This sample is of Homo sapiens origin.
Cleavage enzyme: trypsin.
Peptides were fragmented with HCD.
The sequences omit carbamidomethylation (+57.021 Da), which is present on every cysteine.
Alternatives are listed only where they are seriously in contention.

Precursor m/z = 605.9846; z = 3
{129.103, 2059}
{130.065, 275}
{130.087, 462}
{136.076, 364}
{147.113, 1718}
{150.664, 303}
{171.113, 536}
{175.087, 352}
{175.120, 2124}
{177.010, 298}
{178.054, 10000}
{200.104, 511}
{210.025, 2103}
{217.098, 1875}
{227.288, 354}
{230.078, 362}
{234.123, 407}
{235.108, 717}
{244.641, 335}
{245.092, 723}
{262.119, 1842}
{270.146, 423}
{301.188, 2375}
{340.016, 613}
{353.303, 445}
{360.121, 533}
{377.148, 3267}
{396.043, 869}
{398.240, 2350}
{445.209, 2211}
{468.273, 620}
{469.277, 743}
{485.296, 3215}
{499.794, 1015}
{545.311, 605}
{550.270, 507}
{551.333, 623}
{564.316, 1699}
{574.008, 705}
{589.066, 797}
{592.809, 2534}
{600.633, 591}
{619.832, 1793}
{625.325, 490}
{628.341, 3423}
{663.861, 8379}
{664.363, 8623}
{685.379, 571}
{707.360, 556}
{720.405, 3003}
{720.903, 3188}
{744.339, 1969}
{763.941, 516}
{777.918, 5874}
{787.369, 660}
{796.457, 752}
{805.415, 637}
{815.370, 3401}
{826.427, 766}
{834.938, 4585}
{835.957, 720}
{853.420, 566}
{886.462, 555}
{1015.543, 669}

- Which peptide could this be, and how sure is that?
  #1 FNDLAQELSIAEPGRR, 99%

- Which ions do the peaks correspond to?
  y1 at 175.120; internal-AQ at 200.104; internal-ND at 230.078; a2 at 234.123; b2-NH3 at 245.092; b2 at 262.119; b3-NH3 at 360.121; b3 at 377.148; y4-NH3 at 468.273; y4 at 485.296; y9^2+ at 499.794; y10^2+ at 564.316; y11-NH3^2+ at 619.832; y11^2+ at 628.341; y12^2+ at 663.861; y12^2+ iso1 at 664.363; y6 at 685.379; y13^2+ at 720.405; y13^2+ iso1 at 720.903; y14^2+ at 777.918; y15-NH3^2+ at 826.427; y15^2+ at 834.938

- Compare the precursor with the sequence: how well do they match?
  Error in ppm: +2.5 (calculated m/z 605.9831).

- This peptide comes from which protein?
  Protein cramped-like (CRAMP1, Q96RY5), residues 1236 to 1251.